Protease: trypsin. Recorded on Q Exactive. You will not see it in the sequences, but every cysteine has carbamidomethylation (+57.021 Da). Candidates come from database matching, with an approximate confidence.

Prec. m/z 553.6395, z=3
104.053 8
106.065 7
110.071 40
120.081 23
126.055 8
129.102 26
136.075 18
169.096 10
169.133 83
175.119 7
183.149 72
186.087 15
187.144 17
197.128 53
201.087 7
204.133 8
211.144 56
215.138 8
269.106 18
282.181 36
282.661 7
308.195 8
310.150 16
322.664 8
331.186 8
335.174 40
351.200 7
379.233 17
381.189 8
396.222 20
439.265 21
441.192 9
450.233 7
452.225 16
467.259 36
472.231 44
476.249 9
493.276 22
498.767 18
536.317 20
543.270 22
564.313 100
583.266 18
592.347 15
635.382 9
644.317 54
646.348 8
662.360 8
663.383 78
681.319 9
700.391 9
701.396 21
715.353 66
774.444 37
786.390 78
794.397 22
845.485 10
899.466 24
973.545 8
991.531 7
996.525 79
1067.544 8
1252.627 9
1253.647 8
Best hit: VPPLANAPLAATAHMGK
Estimated probability: 0.99
Lower-ranked matches: n/a
Mods: none
Formula: C74H123N21O20S
Mass error: -0.4 ppm
Intensity explained: 78%
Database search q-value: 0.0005
Precursor neutral mass: 1657.897 Da
Peak labels: 204.13 [y2]; 335.17 [y3]; 472.23 [y4]; 543.27 [y5]; 644.32 [y6]; 322.66 [y6²⁺]; 715.35 [y7]; 786.39 [y8]; 899.47 [y9]; 450.23 [y9²⁺]; 996.53 [y10]; 498.77 [y10²⁺]; 1252.63 [y13]; 197.13 [b2]; 592.35 [b6]; 663.38 [b7]; 129.10 [y1-H2O]; 646.35 [b7-NH3]; 169.13 [a2]; 635.38 [a7]; 169.10 [int. AP]; 183.15 [int. PL-CO]; 186.09 [int. AN]; 211.14 [int. PL]; 269.11 [int. HM]; 282.18 [int. PLA]; 308.20 [int. PPL]; 310.15 [int. TAH]; 379.23 [int. PPLA]; 381.19 [int. ATAH]; 396.22 [int. PLAN]; 441.19 [int. TAHM]; 467.26 [int. PLANA]; 493.28 [int. PPLAN]; 564.31 [int. PPLANA]; 104.05 [immonium M]; 110.07 [immonium H]